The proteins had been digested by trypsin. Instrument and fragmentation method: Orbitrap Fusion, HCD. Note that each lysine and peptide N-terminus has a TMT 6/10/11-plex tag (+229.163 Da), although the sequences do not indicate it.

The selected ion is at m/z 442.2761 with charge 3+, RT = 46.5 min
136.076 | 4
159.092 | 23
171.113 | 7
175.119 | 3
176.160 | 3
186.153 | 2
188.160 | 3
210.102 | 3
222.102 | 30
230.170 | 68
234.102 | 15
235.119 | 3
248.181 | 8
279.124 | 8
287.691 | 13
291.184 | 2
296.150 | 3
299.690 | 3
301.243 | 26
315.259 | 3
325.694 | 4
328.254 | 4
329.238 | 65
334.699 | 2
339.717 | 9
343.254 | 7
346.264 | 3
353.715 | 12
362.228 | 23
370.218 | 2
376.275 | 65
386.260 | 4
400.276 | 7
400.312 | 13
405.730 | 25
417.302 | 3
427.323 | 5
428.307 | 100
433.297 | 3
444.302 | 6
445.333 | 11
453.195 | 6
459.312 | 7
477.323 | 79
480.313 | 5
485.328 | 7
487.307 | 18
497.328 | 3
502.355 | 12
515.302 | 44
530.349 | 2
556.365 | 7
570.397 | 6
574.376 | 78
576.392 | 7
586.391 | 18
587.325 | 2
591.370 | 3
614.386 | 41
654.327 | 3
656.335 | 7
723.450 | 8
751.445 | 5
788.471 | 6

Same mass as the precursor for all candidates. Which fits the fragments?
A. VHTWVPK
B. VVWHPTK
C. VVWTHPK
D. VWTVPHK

Option B, VVWHPTK.

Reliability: 0.99
Peak assignments:
159.092  immonium W
230.170  cleaved tag
235.119  int. HP
287.691  y3^2
301.243  a1
329.238  b1
376.275  y1
400.312  a2
428.307  b2
459.312  y2-H2O
477.323  y2
556.365  y3-H2O
574.376  y3
586.391  a3
614.386  b3
723.450  a4
751.445  b4